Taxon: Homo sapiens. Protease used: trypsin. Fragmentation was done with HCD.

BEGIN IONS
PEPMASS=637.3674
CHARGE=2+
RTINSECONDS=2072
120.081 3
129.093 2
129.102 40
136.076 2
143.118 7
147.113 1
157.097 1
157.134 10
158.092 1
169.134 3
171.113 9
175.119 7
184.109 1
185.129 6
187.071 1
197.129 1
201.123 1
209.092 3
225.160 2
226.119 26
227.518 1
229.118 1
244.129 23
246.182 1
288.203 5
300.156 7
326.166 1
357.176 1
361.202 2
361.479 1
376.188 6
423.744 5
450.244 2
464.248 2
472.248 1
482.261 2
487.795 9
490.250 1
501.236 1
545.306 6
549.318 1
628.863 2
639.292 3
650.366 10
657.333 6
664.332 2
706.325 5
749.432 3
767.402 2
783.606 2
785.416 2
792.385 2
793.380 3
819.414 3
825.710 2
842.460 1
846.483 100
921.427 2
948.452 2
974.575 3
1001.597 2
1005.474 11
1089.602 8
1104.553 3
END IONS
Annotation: imm. F 120.081; a2+ 157.134; y1-NH3+ 158.092; PV-CO internal 169.134; y1+ 175.119; b2+ 185.129; PV internal 197.129; VT internal 201.123; LD internal 229.118; DK internal 244.129; b3+ 300.156; y7++ 423.744; y3+ 450.244; y8++ 487.795; y9++ 545.306; y4+ 549.318; prec-NH3++ 628.863; y5+ 650.366; y6+ 749.432; y7+ 846.483; y8+ 974.575; y9+ 1089.602
Proposed peptides:
  ALDKPVTVQFR [0.99]
Modified residues: none
Formula: C58H96N16O16
Calculated monoisotopic mass: 1272.7190 Da
Mass error: +1.0 ppm
From protein: Cadherin EGF LAG seven-pass G-type receptor 2 (CELSR2, Q9HCU4)
Location: 2297-2307
Taxon: Homo sapiens
Measured neutral mass: 1272.720 Da
Residues the ladder does not order: A1-L2, Q9-F10